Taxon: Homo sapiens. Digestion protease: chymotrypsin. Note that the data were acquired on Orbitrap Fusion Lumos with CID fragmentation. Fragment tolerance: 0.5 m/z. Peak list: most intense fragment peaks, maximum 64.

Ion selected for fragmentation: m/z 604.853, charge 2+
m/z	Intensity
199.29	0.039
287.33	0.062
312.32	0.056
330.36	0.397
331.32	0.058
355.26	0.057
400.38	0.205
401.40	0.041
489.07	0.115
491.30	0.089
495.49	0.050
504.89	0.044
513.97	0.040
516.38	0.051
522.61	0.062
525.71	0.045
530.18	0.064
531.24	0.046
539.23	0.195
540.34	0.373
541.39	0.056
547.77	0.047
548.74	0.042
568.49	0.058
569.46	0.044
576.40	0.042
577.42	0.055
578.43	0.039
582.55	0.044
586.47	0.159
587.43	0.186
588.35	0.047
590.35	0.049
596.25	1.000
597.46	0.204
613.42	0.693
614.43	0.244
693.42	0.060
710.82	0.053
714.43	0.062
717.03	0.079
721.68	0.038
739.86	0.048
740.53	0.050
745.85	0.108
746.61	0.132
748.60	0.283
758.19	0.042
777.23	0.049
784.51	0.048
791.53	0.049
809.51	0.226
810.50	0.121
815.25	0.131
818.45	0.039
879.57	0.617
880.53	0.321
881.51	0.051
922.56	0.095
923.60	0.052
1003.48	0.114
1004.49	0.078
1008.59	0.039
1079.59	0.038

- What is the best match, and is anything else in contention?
  TGKLPVPWPTL
Posterior probability: 99%
Lower-ranked matches: n/a

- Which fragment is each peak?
  287.33 b3, 312.32 y3-H2O, 330.36 y3, 400.38 b4, 401.40 b4 isotope, 489.07 b9^2+, 516.38 y4, 568.49 a6, 596.25 prec-H2O^2+, 613.42 y5, 614.43 y5 isotope, 693.42 b7, 791.53 y7-H2O, 809.51 y7, 810.50 y7 isotope, 879.57 b8, 880.53 b8 isotope, 922.56 y8, 923.60 y8 isotope

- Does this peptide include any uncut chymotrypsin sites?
  Missed sites: 0.